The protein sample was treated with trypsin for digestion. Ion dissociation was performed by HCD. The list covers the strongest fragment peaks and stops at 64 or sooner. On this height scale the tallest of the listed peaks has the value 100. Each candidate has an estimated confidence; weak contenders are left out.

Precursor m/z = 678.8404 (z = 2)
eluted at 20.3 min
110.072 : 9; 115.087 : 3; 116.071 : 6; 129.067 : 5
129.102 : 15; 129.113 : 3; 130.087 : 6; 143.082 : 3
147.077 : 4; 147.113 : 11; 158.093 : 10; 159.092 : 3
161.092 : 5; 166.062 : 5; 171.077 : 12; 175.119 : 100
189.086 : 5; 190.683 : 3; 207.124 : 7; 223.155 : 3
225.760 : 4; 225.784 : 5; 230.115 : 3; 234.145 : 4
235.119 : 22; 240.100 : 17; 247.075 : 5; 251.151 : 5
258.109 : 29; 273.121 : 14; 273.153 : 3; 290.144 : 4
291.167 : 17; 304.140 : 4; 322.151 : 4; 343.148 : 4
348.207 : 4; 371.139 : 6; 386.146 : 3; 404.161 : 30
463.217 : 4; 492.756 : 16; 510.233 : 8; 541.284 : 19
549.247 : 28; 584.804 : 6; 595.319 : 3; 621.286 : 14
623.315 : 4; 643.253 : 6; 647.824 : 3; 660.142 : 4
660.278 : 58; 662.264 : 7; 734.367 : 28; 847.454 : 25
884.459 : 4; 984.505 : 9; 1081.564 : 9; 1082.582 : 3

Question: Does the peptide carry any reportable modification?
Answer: No modification to report.

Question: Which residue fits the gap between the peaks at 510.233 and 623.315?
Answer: The observed gap, 113.082, agrees with the residue mass of leucine or isoleucine (L/I), 113.084.

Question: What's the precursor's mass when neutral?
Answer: (m/z − 1.00728) × 2 = 1355.666 Da.

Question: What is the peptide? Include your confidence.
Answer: STSPHLLASGDGSK (near certain)

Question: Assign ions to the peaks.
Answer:
110.07  imm(H)
129.10  y1-H2O
130.09  y1-NH3
147.11  y1
161.09  a2
171.08  b2-H2O
189.09  b2
234.15  y2
258.11  b3-H2O
273.15  y3-H2O
291.17  y3
304.14  int. SPH-H2O
322.15  int. SPH
463.22  y5
492.76  y10^2+
510.23  b5
541.28  y11^2+
584.80  y12^2+
595.32  a6
621.29  y7
623.32  b6
734.37  y8
847.45  y9
984.51  y10
1081.56  y11

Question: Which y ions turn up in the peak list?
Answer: y1, y2, y3, y5, y7, y8, y9, y10, y11 and y12.